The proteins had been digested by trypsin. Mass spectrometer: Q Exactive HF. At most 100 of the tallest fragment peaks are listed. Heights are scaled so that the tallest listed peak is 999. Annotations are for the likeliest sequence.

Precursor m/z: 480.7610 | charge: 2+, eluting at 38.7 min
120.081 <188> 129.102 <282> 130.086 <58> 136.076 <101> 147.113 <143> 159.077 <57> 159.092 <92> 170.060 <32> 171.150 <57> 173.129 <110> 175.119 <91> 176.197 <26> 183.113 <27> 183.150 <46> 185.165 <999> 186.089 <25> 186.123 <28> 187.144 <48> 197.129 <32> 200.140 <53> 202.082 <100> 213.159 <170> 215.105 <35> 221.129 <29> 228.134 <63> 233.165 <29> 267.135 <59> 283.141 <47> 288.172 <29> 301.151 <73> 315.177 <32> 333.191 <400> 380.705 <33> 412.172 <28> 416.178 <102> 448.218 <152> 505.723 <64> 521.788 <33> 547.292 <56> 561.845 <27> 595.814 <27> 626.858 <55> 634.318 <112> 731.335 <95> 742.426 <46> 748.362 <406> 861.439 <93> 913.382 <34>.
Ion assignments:
129.102,y1-18
130.086,y1-17
147.113,y1
159.092,immonium W
185.165,a2
200.140,internal-IN-28
202.082,internal-NS
213.159,b2
228.134,internal-IN
283.141,internal-NSV-18
301.151,internal-NSV
333.191,y2
416.178,internal-NSVD
448.218,y3
547.292,y4
634.318,y5
731.335,y6-17
748.362,y6
861.439,y7
Suggested sequence: VINSVDWK (firm)
Formula: C44H69N11O13 | Theoretical neutral mass: 959.5076 Da | Error: -0.2 ppm | Matched intensity: 71% | Cleavages seen: 7 of 7 | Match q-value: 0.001